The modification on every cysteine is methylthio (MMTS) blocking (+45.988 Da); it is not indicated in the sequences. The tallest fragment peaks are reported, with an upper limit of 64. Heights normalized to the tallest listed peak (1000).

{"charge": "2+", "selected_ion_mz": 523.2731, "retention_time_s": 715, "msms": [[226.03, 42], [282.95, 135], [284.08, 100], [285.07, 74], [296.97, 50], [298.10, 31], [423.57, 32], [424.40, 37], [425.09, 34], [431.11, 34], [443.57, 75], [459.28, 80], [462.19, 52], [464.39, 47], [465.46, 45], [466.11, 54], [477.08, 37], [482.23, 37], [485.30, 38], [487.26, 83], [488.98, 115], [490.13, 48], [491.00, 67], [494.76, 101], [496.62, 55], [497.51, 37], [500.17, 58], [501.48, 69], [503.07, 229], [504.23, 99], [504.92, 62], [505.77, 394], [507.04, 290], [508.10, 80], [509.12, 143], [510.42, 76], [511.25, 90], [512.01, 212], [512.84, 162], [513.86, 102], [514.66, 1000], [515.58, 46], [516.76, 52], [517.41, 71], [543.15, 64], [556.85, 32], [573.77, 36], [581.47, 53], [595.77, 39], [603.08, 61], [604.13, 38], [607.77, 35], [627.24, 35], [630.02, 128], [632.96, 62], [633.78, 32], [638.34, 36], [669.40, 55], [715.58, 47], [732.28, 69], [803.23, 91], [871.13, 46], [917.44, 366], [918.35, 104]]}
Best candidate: KNAENINSR
Certainty: 99%
Modifications: none
Chemical formula: C41H72N16O16
Monoisotopic mass: 1044.5312 Da
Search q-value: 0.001
Source protein: Large ribosomal subunit protein eL30 (rpl-30, Q9XWS4)
Residues: 11-19
Taxon: Caenorhabditis elegans
Neutral mass: 1044.532 Da
Labelled peaks: 226.03 b2-17, 296.97 b3-17, 425.09 b4-18, 488.98 y4, 490.13 y4 13C, 514.66 precursor-18^2, 732.28 y6, 803.23 y7, 917.44 y8, 918.35 y8 13C

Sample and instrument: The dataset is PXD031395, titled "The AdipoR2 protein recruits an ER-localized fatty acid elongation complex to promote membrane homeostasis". Organisms in this study: Caenorhabditis elegans and Homo sapiens. Sample conditions: material: whole worms; genotype: HA::PAQR-2 (endogenous tag); extract: anti-HA immunoprecipitate; method: Orbitrap Fusion, CID ion trap. The digesting enzyme was trypsin. Ion dissociation was performed by CID. Expect fragment mass errors of up to 0.5 m/z.